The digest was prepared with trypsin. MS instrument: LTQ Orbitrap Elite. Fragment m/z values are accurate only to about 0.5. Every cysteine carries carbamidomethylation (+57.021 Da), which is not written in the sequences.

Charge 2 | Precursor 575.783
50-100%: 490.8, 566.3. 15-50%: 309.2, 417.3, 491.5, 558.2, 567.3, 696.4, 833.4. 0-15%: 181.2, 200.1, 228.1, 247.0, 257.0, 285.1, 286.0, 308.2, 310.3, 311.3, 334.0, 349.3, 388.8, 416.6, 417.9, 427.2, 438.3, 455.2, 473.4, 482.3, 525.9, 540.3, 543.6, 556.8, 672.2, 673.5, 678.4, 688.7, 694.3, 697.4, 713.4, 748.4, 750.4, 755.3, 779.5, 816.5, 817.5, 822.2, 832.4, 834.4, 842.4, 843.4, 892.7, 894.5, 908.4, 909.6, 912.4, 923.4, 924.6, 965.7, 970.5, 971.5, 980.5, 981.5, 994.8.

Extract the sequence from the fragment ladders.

Precursor m/z = 575.783, charge = 2+, neutral mass = 1149.551 Da.

Beginning at water plus a proton (19.018), read the y ions from the C-terminus:
y? 181.2: +162.2 = a stretch that the mass alone does not identify
y? 309.2: +128.0 = K/Q
y? 438.3: +129.1 = E
y? 696.4: +258.1 = perhaps E + E
y? 833.4: +137.0 = H
y? 980.5: +147.1 = F
MH+ - last y ion: 170.1 = maybe A + V, or G + L/I; order not shown

b ions: N-terminus first, starting mass one proton (1.007):
b? 455.2: +454.2 = a stretch that the mass alone does not identify
b? 713.4: +258.2 = perhaps E + E
b? 842.4: +129.0 = E
b? 970.5: +128.1 = K/Q
From the final b ion to the whole peptide (MH+ minus water): 162.0 = a stretch that the mass alone does not identify

Sequence with mass gaps: [170.1]FH[258.2]E(K/Q)[162.2].

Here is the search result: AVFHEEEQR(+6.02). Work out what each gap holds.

Gap 170.1 -> AV (170.106)
Gap 258.2 -> EE (258.085)
Gap 162.2 -> R(+6.02) (162.121)
Whole peptide: calculated 1149.551 Da, measured 1149.551.

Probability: 99%
Marked peaks: 181.2 y1, 309.2 y2, 438.3 y3, 696.4 y5, 833.4 y6, 417.3 y6^2+, 980.5 y7, 490.8 y7^2+, 540.3 y8^2+, 455.2 b4, 713.4 b6, 842.4 b7, 970.5 b8, 678.4 y5-18, 816.5 y6-17, 427.2 a4, 697.4 y5 M+1, 817.5 y6-17 M+1, 834.4 y6 M+1, 843.4 b7 M+1, 971.5 b8 M+1, 981.5 y7 M+1